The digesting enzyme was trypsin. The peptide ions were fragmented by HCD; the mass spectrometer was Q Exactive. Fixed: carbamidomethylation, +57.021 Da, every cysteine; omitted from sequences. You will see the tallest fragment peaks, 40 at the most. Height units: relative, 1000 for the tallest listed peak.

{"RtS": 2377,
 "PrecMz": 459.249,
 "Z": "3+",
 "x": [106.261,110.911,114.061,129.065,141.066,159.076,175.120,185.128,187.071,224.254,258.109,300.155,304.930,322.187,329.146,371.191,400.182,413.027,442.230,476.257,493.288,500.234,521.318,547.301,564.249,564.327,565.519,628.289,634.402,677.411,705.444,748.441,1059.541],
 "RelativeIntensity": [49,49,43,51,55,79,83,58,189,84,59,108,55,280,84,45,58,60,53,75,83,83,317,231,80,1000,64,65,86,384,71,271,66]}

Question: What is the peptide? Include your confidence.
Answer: ADLAEQAIAK(+43.01)FR - 90%

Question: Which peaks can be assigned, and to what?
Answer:
mz,ion
175.120,y1
322.187,y2
493.288,y3
564.327,y4
677.411,y5
748.441,y6
187.071,b2
300.155,b3
371.191,b4
500.234,b5
628.289,b6
476.257,y3-NH3
547.301,y4-NH3
1059.541,y9-NH3
159.076,a2
185.128,internal-LA
258.109,internal-EQ
329.146,internal-AEQ
400.182,internal-AEQA
442.230,internal-LAEQ